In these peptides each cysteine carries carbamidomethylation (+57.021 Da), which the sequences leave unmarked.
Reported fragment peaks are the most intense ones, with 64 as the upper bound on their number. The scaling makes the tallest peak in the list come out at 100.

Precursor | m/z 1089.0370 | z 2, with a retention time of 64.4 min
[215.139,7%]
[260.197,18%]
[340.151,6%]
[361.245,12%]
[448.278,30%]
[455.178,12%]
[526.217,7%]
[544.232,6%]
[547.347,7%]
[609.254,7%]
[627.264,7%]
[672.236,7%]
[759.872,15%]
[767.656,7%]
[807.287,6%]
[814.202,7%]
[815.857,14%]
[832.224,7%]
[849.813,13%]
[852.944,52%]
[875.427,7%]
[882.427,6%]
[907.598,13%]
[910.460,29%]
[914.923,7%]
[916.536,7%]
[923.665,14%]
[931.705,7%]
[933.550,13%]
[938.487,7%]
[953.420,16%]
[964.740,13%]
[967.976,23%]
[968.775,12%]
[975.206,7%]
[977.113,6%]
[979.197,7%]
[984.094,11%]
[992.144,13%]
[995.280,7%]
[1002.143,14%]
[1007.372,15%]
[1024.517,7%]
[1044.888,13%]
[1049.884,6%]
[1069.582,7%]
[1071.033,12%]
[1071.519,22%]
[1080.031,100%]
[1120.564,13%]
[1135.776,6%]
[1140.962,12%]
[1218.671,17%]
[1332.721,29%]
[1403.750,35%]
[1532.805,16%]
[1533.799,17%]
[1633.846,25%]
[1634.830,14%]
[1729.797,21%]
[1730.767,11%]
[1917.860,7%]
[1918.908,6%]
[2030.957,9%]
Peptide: ELDDATEANEGLSREVSTLK
Confidence in the match: 0.99
PTMs: none | Molecular formula: C89H149N25O38 | Theoretical neutral mass: 2176.0495 Da | Precursor error: +4.6 ppm | Bond coverage: 14 of 19 | Observed mass: 2176.059 Da | Residues whose order the peaks leave open: E10-E15
Fragment annotation:
a2: 215.14
y2: 260.20
b3-H2O: 340.15
y3: 361.25
y4: 448.28
b4-H2O: 455.18
b5-H2O: 526.22
b5: 544.23
y5: 547.35
b6-H2O: 627.26
b15++: 815.86
y16++: 852.94
y17++: 910.46
y18++: 967.98
y19++: 1024.52
precursor-H2O++: 1080.03
y11: 1218.67
y12: 1332.72
y13: 1403.75
y14: 1532.81
y14 isotope: 1533.80
y15: 1633.85
b16: 1729.80
b18: 1917.86
b19: 2030.96

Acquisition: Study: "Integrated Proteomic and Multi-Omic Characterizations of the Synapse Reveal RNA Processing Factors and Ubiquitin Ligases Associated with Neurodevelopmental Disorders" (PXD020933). Species listed for the study: Homo sapiens and Mus musculus. Recorded for this sample: material: cortex; genotype: wild type; treatment: immunoprecipitation with anti-CUL3; time: adult; extract: immunoprecipitate. Protein digestion was performed with trypsin. Which instrument and fragmentation? Q Exactive and HCD.